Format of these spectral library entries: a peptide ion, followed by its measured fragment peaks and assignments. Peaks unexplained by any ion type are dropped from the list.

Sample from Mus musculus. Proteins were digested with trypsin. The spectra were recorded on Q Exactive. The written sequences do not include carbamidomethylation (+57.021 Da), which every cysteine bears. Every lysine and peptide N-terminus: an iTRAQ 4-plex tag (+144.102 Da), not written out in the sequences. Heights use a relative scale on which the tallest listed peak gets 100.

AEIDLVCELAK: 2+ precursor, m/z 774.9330
133.043 8 imm. C(cam)
145.108 24 cleaved tag
188.150 12 a1
216.146 17 b1
290.081 11 internal CE
291.215 59 y1
317.194 14 a2
345.189 49 b2
362.252 48 y2
403.165 7 internal CEL
430.280 8 a3
458.274 20 b3
475.336 24 y3
573.300 100 b4
604.379 11 y4
686.386 33 b5
764.410 34 y5
785.453 14 b6
863.479 16 y6
976.563 14 y7
1091.590 16 y8
Confidence: very high, 99%

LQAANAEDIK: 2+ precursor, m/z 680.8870
145.108 56 cleaved tag
258.193 12 b1
291.215 100 y1
386.252 15 b2
404.299 60 y2
457.289 19 b3
519.326 11 y3
528.326 9 b4
642.372 8 b5
833.452 7 y6
904.489 8 y7
975.524 8 y8
Confidence: very high, 99%

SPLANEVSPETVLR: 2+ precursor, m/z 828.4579
145.109 79 cleaved tag
175.119 71 y1
183.149 38 internal PL-CO
204.146 51 a1
211.144 31 internal PL
232.141 86 b1
271.176 15 y2-NH3
282.181 13 internal PLA
288.203 12 y2
310.139 16 internal PET-H2O
328.150 17 internal PET
396.223 15 internal PLAN
414.283 24 a3
442.278 59 b3
488.319 44 y4
513.316 28 b4
525.267 16 internal PLANE
627.361 17 b5
697.388 17 y6-NH3
714.414 44 y6
756.400 24 b6
801.446 59 y7
900.514 68 y8
1029.557 29 y9
1126.576 10 y10-NH3
1143.600 64 y10
1214.637 76 y11
1327.722 19 y12
1424.773 100 y13
Confidence: very high, 99%

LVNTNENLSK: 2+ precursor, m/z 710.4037
145.109 100 cleaved tag
216.098 8 internal NT
230.198 29 a1
244.092 8 internal NE
258.193 58 b1
291.215 73 y1
329.266 6 a2
357.261 19 b2
360.236 7 y2-H2O
378.246 75 y2
443.310 6 a3
459.184 7 internal NTNE
471.304 23 b3
491.331 31 y3
572.352 6 b4
588.349 8 y4-NH3
605.375 29 y4
686.391 8 b5
701.897 8 prec-NH3++
716.409 10 y5-H2O
734.418 15 y5
815.437 9 b6
848.462 17 y6
929.481 9 b7
949.505 16 y7
1046.529 13 y8-NH3
1063.551 21 y8
1145.598 6 y9-NH3
1162.619 16 y9
Confidence: very high, 99%

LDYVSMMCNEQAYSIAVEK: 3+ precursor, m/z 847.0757
104.053 20 imm. M
133.043 25 imm. C(cam)
136.076 58 imm. Y
145.109 38 cleaved tag
244.093 17 internal NE
272.159 14 internal SIA
275.081 21 internal CN
291.215 100 y1
373.220 71 b2
402.246 32 y2-H2O
404.122 23 internal CNE
420.257 76 y2
508.288 27 a3
519.327 51 y3
536.284 92 b3
590.362 71 y4
607.356 16 a4
635.352 81 b4
703.445 23 y5
704.374 92 b5-H2O
722.384 78 b5
790.478 38 y6
835.415 55 b6-H2O
853.425 41 b6
953.543 25 y7
984.468 24 b7
1024.580 16 y8
Confidence: very high, 99%